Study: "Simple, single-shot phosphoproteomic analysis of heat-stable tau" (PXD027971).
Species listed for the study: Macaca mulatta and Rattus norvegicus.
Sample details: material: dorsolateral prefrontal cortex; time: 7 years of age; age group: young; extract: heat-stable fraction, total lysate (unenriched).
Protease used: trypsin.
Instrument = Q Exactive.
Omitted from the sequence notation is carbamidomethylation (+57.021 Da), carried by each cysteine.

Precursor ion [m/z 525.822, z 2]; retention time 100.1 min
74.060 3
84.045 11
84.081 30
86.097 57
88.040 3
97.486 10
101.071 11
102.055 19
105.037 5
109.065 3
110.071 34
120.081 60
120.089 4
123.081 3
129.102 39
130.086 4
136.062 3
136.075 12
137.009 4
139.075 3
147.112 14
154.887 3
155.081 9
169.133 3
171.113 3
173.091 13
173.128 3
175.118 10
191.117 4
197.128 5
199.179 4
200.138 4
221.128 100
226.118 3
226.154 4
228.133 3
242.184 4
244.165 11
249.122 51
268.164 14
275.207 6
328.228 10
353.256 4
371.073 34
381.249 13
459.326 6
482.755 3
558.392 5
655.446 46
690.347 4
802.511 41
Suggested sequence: TFFPVALKK
Probability correct: 0.99
Mods: none
Calculated monoisotopic mass: 1049.6274 Da
Matched intensity: 68%
Bonds covered: 6 of 8
Protein: Zinc finger C2HC domain-containing protein 1A (ZC2HC1A, F7G6Q9)
Location: 25-33
Taxon: Macaca mulatta
Measured neutral mass: 1049.629 Da
Stretches of unproven order: T1-F2, A6-L7
Fragment annotation:
147.112 → y_1
275.207 → y_2
459.326 → y_4
558.392 → y_5
655.446 → y_6
328.228 → y_6++
802.511 → y_7
249.122 → b_2
129.102 → y_1-H2O
130.086 → y_1-NH3
74.060 → a_1
221.128 → a_2
169.133 → int. PV-CO
171.113 → int. VA
197.128 → int. PV
242.184 → int. LK
268.164 → int. PVA
381.249 → int. PVAL
84.081 → imm K-NH3
86.097 → imm L/I
120.081 → imm F